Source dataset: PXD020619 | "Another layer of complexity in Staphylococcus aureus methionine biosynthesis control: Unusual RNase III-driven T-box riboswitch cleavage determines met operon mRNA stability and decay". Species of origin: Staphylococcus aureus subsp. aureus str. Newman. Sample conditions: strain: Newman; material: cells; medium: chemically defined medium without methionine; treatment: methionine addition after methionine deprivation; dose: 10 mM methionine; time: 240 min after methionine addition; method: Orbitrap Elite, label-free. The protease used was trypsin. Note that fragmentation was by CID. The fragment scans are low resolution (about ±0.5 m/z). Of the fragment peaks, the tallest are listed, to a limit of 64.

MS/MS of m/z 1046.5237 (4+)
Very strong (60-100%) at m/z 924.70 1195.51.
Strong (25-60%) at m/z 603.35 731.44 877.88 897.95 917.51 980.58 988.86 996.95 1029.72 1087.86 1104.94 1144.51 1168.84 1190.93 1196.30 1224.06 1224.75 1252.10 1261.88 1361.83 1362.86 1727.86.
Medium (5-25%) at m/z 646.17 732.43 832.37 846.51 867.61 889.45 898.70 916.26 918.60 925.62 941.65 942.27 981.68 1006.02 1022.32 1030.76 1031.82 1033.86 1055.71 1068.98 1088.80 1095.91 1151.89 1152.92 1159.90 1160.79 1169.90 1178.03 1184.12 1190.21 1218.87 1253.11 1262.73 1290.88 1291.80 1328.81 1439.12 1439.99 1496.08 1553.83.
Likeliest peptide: VTNSITHNISQNEDKISQVVQWSNVAMEIADKWQNR [confident]
Modified residues: none; Molecular formula: C179H284N54O60S; Explained intensity: 54%; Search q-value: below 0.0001; Protein match: UPF0478 protein SAV1739 (SAV1739, Q99TC5); Residues: 100-135; Stretches of unproven order: V1-I5, S10-D14, S17-Q18, S23-V25, A26-I29, W33-R36
Assigned peaks:
603.35: y4
731.44: y5
732.43: y5 M+1
846.51: y6
867.61: b8
877.88: y22^3
897.95: b16^2
917.51: y7
918.60: y7 M+1
924.70: y15^2
941.65: b17^2 or b25^3
980.58: b9
981.68: b9 M+1
1087.86: y18^2
1104.94: b20^2
1144.51: y29^3
1151.89: y19^2 or b31^3
1168.84: b21^2
1190.21: y30^3
1195.51: y20^2 or b11
1224.06: y31^3
1252.10: y21^2
1261.88: b22^2
1361.83: y11
1362.86: y11 M+1
1553.83: b14